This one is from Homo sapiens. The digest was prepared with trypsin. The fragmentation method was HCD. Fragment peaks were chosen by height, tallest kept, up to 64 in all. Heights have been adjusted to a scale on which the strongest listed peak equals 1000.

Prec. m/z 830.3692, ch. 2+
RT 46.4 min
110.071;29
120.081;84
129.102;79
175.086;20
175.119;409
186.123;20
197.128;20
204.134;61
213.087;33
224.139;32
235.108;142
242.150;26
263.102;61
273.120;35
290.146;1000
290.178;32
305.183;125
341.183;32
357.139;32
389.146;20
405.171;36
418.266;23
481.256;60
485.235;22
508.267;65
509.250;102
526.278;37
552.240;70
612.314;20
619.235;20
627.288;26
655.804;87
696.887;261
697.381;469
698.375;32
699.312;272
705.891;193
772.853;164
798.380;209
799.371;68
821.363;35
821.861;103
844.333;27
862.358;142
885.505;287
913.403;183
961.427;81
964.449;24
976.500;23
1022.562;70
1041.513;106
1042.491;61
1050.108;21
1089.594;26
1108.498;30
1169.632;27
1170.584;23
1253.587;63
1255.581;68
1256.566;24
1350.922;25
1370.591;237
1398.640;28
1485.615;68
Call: N(+0.98)FSGPDKDVFFDDR (prob. 0.99)
Mods: deamidation on N1
Theoretical neutral mass: 1658.7213 Da
Protein match: FAD-dependent oxidoreductase domain-containing protein 2 (FOXRED2, Q8IWF2)
Position in protein: 502-515
Organism: Homo sapiens
Precursor neutral mass: 1658.724 Da
Order not fixed by the main ion series: P5-D6
Interpreted peaks:
120.08	imm. F
175.12	y1
213.09	internal PD
235.11	a2
263.10	b2
273.12	y2-NH3
290.15	y2
341.18	internal PDK
357.14	internal SGPD
389.15	b4-H2O
405.17	y3
552.24	y4
619.24	b6
627.29	y10++
655.80	y11++
699.31	y5
772.85	y13++
798.38	y6
821.36	precursor-H2O++
821.86	precursor-NH3++
862.36	b8
913.40	y7
961.43	b9
1041.51	y8
1108.50	b10
1253.59	y10
1370.59	b12
1485.62	b13